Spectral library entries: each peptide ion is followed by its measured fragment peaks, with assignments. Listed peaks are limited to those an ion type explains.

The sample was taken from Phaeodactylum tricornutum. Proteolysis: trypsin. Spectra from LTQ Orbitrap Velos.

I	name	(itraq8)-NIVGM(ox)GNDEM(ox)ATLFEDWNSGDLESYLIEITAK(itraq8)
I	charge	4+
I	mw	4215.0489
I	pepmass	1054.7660
<623.3990, 999> [y3]
<865.5270, 753> [y5]
<631.4050, 687> [b3]
<451.3160, 621> [y1]
<522.3520, 584> [y2]
<736.4840, 544> [y4]
<978.6120, 431> [y6]
<532.3370, 396> [b2]
<1091.6930, 250> [y7]
<1250.5890, 238> [b9]
<835.4620, 194> [b5]
<136.0760, 187> [Y immonium]
<419.2560, 144> [b1]
<1682.7960, 133> [b13]
<1254.7620, 128> [y8]
<305.2090, 117> [tag ion]
<1006.5230, 104> [b7]
<1121.5470, 102> [b8]
<718.4690, 86> [y4-H2O]
<215.1380, 84> [int TL]
<243.1350, 80> [int LE]
<1569.7100, 72> [b12]
<688.4280, 67> [b4]
<489.8050, 55> [y6²⁺]
<1267.6150, 53> [y19²⁺]
P(correct): 99%

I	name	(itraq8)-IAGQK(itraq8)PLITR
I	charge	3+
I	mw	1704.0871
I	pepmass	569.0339
<644.4050, 999> [y9²⁺]
<418.2930, 868> [b1]
<175.1190, 853> [y1]
<305.2090, 642> [tag ion]
<553.8580, 480> [b5²⁺]
<599.3890, 296> [y5]
<608.8850, 224> [y8²⁺]
<489.3290, 191> [b2]
<658.9290, 190> [b7²⁺]
<390.3010, 138> [a1]
P(correct): 95%

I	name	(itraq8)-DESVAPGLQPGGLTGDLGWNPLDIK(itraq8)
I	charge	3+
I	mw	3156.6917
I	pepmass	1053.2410
<806.4160, 999> [b5]
<1201.6300, 777> [b9]
<889.5600, 561> [y5]
<735.3790, 362> [b4]
<451.3160, 353> [y1]
<564.3970, 288> [y2]
<1003.6090, 255> [y6]
<1073.5750, 228> [b8]
<396.2230, 187> [int PGLQ]
<679.4240, 181> [y3]
<1246.7030, 165> [y8]
<979.0330, 121> [y16²⁺]
<960.4870, 119> [b7]
<420.2350, 118> [b1]
<212.1030, 112> [int NP]
<1189.6870, 109> [y7]
<636.3080, 106> [b3]
<325.1870, 101> [int NPL]
<183.1490, 97> [int PL-CO]
<305.2090, 94> [tag ion]
<1531.8210, 83> [y11]
<717.3730, 83> [b4-H2O]
<211.1440, 78> [int PL]
<1045.5790, 71> [a8]
<707.3840, 70> [a4]
<445.2850, 69> [y5²⁺]
<268.1650, 58> [int VAP]
<778.4190, 54> [a5]
<155.0810, 52> [int PG]
<1173.6340, 51> [a9]
<1359.7770, 45> [y9]
<549.2820, 45> [b2]
<326.1700, 43> [int PLD]
<159.0910, 41> [W immonium]
<101.0700, 40> [Q immonium]
P(correct): 99%